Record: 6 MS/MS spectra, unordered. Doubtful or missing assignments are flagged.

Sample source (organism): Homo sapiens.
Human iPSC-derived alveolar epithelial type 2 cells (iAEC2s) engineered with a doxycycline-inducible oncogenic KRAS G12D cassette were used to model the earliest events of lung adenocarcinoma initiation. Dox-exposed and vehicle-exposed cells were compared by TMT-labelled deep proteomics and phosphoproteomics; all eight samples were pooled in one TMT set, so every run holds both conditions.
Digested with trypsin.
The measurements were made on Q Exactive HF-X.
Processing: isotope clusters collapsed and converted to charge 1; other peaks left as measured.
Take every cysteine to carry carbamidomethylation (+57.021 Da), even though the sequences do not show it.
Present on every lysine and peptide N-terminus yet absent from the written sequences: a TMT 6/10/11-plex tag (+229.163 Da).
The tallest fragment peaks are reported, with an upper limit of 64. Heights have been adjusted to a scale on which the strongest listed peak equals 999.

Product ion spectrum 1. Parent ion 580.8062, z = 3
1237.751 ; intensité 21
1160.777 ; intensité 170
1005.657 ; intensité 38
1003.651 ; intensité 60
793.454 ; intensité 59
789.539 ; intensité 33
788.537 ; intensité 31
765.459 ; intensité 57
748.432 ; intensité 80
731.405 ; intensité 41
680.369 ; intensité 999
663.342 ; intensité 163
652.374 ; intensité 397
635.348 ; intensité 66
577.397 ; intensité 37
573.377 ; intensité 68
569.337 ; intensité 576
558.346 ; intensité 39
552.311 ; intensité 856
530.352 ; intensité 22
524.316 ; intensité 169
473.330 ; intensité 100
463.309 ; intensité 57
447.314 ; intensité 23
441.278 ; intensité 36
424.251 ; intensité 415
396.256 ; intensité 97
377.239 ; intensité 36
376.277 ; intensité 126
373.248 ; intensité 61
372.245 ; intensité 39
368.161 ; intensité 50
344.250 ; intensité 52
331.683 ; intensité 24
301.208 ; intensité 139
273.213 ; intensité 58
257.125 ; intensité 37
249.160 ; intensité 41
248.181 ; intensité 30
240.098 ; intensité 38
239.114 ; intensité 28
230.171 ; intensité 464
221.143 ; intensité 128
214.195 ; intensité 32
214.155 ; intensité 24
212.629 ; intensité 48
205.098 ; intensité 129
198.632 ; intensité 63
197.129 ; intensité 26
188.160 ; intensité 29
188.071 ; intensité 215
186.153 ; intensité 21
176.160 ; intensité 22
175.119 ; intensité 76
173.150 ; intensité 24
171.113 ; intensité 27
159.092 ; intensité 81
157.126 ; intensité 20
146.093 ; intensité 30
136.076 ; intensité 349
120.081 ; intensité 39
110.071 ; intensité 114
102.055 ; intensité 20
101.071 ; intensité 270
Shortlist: no reliable match

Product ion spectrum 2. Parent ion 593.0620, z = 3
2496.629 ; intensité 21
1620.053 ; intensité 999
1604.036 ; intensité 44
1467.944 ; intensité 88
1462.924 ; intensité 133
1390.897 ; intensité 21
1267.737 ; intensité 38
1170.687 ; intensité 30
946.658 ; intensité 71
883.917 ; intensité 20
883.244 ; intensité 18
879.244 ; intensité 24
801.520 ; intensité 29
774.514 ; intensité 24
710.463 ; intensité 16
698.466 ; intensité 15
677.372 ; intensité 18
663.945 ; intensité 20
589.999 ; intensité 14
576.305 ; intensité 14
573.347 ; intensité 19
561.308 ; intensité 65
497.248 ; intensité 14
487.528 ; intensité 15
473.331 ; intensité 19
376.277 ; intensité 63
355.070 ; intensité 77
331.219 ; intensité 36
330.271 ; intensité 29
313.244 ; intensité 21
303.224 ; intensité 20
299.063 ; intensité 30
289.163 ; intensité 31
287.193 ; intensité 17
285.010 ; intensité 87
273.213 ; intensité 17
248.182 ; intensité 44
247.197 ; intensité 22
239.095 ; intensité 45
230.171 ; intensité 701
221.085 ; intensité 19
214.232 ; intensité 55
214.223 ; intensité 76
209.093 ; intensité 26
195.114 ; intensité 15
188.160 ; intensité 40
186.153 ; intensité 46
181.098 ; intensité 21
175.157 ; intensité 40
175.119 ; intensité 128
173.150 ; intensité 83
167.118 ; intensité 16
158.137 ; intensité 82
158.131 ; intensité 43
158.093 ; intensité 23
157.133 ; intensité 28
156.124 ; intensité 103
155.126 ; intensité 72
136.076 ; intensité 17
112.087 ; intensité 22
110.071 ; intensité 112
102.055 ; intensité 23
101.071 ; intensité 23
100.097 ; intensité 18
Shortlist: unassigned

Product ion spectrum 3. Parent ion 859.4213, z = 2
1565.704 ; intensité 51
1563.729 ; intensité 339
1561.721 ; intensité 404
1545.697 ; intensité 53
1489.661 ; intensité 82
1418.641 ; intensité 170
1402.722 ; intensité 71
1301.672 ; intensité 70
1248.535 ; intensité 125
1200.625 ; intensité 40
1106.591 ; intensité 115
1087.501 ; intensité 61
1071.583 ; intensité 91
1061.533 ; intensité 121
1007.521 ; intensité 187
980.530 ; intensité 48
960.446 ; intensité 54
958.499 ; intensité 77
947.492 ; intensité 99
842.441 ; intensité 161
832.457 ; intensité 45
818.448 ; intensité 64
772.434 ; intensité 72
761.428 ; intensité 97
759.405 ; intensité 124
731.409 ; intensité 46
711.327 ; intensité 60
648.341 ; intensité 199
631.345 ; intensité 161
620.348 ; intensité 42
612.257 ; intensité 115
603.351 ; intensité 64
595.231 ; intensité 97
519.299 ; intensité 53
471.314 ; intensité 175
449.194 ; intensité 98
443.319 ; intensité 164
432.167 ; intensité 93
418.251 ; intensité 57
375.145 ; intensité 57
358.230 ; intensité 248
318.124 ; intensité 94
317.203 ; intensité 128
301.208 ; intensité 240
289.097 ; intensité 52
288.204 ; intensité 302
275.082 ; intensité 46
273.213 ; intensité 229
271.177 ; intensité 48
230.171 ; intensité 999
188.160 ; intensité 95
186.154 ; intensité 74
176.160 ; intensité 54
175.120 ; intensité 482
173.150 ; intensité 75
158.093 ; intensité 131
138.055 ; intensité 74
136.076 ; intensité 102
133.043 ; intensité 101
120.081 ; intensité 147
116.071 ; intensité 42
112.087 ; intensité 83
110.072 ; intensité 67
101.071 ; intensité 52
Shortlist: unidentified

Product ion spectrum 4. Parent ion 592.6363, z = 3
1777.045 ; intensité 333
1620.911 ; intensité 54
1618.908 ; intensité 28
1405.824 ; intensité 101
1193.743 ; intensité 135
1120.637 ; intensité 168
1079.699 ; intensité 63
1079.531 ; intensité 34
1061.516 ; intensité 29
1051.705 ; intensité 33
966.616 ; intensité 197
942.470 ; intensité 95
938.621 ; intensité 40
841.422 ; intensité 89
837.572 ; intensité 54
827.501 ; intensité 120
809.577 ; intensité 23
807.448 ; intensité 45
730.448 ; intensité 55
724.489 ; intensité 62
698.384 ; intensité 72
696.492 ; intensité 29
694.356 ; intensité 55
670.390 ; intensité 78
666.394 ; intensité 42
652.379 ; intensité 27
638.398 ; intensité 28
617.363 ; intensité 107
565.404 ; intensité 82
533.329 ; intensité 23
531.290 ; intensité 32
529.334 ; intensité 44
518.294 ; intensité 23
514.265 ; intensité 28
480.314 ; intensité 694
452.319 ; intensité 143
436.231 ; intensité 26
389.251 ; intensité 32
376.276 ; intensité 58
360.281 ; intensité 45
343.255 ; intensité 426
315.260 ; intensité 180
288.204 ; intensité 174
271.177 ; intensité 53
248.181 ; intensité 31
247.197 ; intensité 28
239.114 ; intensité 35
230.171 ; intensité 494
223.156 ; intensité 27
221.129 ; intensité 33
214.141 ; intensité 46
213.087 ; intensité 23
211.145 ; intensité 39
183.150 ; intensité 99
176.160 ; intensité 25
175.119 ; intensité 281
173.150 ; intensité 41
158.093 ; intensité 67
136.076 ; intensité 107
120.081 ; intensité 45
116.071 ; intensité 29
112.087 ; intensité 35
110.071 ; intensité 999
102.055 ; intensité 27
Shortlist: unknown

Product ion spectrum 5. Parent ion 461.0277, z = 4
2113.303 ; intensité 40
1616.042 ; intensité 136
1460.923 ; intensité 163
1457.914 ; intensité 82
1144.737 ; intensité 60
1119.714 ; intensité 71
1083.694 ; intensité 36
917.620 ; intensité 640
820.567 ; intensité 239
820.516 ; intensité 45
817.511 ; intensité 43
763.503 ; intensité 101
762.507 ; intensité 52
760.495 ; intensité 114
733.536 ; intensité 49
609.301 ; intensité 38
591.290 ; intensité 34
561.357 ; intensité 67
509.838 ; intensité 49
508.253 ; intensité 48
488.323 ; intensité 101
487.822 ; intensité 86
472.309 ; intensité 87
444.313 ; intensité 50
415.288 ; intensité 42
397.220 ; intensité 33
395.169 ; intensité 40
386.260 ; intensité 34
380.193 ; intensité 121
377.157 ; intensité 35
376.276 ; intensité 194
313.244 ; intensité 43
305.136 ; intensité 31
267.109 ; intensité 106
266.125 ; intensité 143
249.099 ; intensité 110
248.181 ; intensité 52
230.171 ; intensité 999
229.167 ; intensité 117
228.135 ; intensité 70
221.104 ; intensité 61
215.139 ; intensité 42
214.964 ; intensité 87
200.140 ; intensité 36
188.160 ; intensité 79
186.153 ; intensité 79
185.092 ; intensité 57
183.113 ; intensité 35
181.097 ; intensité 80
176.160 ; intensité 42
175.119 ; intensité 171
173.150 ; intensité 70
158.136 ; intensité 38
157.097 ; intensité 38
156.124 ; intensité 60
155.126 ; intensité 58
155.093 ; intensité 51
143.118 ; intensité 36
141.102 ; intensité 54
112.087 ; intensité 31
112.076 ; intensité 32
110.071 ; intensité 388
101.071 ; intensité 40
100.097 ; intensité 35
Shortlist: unassigned

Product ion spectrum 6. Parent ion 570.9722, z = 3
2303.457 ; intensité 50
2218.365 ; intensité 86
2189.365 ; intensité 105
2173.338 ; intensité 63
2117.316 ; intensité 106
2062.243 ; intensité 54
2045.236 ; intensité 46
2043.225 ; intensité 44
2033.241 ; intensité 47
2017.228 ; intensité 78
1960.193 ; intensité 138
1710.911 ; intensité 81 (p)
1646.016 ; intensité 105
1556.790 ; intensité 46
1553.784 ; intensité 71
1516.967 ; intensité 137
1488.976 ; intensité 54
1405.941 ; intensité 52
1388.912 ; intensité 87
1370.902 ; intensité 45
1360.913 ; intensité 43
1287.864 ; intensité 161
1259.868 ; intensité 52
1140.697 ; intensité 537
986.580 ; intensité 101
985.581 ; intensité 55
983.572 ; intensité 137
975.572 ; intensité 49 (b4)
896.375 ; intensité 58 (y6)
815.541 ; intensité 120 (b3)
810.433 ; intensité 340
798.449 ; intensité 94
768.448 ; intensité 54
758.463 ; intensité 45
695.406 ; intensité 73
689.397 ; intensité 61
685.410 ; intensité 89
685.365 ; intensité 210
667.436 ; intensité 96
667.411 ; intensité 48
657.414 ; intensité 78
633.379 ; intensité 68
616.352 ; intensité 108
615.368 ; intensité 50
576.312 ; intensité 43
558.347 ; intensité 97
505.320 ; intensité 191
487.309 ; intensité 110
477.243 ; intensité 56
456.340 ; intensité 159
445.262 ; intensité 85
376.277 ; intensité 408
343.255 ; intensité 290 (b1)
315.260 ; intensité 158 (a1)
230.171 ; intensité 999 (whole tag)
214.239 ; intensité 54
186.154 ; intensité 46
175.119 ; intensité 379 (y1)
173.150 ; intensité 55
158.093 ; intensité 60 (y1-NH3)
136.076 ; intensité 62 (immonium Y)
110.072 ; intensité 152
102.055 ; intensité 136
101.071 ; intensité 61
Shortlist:
#1 IKDCPWYDR, 0.50
#2 something unlisted, 0.50